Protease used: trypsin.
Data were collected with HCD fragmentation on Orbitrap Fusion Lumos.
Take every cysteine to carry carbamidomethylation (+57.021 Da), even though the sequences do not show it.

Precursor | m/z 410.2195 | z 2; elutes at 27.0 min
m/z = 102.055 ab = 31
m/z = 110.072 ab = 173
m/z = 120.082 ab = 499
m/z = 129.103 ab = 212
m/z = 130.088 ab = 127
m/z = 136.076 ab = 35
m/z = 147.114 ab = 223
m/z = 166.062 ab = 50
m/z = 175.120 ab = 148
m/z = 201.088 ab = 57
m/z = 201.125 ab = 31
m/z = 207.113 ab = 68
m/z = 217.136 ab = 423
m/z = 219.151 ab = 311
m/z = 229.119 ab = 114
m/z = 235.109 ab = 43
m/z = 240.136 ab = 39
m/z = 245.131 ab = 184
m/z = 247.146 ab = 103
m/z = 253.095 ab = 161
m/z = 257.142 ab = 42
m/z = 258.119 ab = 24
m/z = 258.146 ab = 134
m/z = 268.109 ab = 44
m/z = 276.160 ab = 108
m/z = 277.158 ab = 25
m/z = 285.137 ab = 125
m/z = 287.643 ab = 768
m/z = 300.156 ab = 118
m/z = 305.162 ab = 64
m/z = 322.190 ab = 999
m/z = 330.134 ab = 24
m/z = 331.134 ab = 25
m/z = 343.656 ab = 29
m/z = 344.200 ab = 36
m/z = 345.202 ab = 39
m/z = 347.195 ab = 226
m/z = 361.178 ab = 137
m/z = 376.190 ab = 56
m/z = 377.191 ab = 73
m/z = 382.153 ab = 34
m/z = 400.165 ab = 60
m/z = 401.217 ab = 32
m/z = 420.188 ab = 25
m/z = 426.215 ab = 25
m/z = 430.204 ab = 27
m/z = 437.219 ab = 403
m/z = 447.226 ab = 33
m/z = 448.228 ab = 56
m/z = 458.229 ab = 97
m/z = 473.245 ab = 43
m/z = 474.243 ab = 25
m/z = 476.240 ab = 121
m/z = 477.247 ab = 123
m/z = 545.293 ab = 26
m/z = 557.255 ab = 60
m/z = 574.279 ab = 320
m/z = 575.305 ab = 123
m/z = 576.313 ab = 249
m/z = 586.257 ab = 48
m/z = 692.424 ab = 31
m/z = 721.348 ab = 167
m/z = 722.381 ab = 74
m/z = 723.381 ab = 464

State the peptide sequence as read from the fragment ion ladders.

A neutral mass of 818.424 Da follows from the precursor at m/z 410.2195 with charge 2+.

From a start of water plus a proton (19.018), the y ions read from the C-terminal end:
y1 147.114: +128.096 = K
y2 276.160: +129.046 = E
y3 347.195: +71.035 = A
y4 476.240: +129.045 = E
y5 575.305: +99.065 = V
y6 722.381: +147.076 = F
Step from the final y ion to the whole peptide (MH+): 97.05 = P

b-ion series, N-terminus onward, starting at 1.007 (a proton):
b2 245.131: +244.124 = a gap consistent with F + P, or L/I + M
b3 344.200: +99.069 = V
b4 473.245: +129.045 = E
Last b ion to MH+ minus water: 328.18 = an open gap

Match = PFVEAEK, mass (calc.) = 818.417 Da.

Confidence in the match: secure, 99%
Assigned peaks:
120.082  F immonium
217.136  a2
347.195  y3
147.114  y1
129.103  y1-H2O
245.131  b2
258.146  y2-H2O
130.088  y1-NH3
575.305  y5
476.240  y4
300.156  internal-VEA
276.160  y2
458.229  y4-H2O
722.381  y6
376.190  internal-FVE
473.245  b4
344.200  b3
447.226  internal-FVEA
401.217  precursor-H2O^2+
102.055  E immonium
330.134  internal-EAE